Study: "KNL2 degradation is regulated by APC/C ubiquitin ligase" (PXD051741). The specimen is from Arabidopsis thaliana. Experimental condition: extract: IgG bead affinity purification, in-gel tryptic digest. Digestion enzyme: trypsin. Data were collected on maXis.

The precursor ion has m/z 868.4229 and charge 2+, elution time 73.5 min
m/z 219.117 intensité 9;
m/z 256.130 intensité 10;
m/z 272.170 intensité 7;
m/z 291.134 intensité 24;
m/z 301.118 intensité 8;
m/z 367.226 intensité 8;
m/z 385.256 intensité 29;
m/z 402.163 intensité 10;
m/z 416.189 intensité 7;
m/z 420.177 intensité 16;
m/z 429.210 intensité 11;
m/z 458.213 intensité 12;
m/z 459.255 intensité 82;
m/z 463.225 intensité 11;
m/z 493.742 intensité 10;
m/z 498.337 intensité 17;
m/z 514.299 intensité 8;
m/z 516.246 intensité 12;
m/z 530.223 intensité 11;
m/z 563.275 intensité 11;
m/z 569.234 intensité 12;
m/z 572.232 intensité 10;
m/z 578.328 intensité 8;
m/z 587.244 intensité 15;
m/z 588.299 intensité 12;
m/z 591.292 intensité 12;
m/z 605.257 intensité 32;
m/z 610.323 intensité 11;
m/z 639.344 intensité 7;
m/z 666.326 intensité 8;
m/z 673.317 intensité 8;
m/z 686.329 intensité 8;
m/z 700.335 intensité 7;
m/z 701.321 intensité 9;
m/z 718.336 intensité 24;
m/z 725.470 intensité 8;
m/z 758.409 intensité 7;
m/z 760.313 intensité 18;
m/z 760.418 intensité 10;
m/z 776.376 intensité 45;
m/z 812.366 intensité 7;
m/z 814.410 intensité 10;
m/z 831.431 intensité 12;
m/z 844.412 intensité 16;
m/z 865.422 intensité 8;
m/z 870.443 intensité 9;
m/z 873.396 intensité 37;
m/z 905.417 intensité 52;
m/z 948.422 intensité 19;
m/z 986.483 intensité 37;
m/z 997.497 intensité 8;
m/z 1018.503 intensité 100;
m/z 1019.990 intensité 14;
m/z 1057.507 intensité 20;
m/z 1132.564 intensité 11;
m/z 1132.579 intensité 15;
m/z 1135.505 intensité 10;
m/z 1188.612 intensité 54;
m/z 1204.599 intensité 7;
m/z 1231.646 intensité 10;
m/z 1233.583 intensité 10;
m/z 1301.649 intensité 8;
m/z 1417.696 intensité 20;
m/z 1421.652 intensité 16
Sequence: (ac)-EFTQGILEWMPSGAK
Certainty: 70%
Measured neutral mass: 1734.831 Da
Interpreted peaks:
m/z 219.117 intensité 9 (?);
m/z 256.130 intensité 10 (?);
m/z 272.170 intensité 7 (?);
m/z 291.134 intensité 24 (a2+);
m/z 301.118 intensité 8 (b2-H2O+);
m/z 367.226 intensité 8 (?);
m/z 385.256 intensité 29 (?);
m/z 402.163 intensité 10 (b3-H2O+);
m/z 416.189 intensité 7 (?);
m/z 420.177 intensité 16 (b3+);
m/z 429.210 intensité 11 (int LEW);
m/z 458.213 intensité 12 (?);
m/z 459.255 intensité 82 (y5+);
m/z 463.225 intensité 11 (?);
m/z 493.742 intensité 10 (?);
m/z 498.337 intensité 17 (?);
m/z 514.299 intensité 8 (?);
m/z 516.246 intensité 12 (?);
m/z 530.223 intensité 11 (b4-H2O+);
m/z 563.275 intensité 11 (?);
m/z 569.234 intensité 12 (?);
m/z 572.232 intensité 10 (?);
m/z 578.328 intensité 8 (?);
m/z 587.244 intensité 15 (b5-H2O+);
m/z 588.299 intensité 12 (?);
m/z 591.292 intensité 12 (?);
m/z 605.257 intensité 32 (b5+);
m/z 610.323 intensité 11 (?);
m/z 639.344 intensité 7 (?);
m/z 666.326 intensité 8 (?);
m/z 673.317 intensité 8 (?);
m/z 686.329 intensité 8 (?);
m/z 700.335 intensité 7 (b6-H2O+);
m/z 701.321 intensité 9 (b6-NH3+);
m/z 718.336 intensité 24 (b6+);
m/z 725.470 intensité 8 (?);
m/z 758.409 intensité 7 (?);
m/z 760.313 intensité 18 (?);
m/z 760.418 intensité 10 (?);
m/z 776.376 intensité 45 (y7+);
m/z 812.366 intensité 7 (?);
m/z 814.410 intensité 10 (?);
m/z 831.431 intensité 12 (b7+);
m/z 844.412 intensité 16 (?);
m/z 865.422 intensité 8 (?);
m/z 870.443 intensité 9 (?);
m/z 873.396 intensité 37 (?);
m/z 905.417 intensité 52 (y8+);
m/z 948.422 intensité 19 (?);
m/z 986.483 intensité 37 (?);
m/z 997.497 intensité 8 (?);
m/z 1018.503 intensité 100 (y9+);
m/z 1019.990 intensité 14 (?);
m/z 1057.507 intensité 20 (?);
m/z 1132.564 intensité 11 (?);
m/z 1132.579 intensité 15 (?);
m/z 1135.505 intensité 10 (?);
m/z 1188.612 intensité 54 (y11+);
m/z 1204.599 intensité 7 (?);
m/z 1231.646 intensité 10 (?);
m/z 1233.583 intensité 10 (?);
m/z 1301.649 intensité 8 (?);
m/z 1417.696 intensité 20 (?);
m/z 1421.652 intensité 16 (?)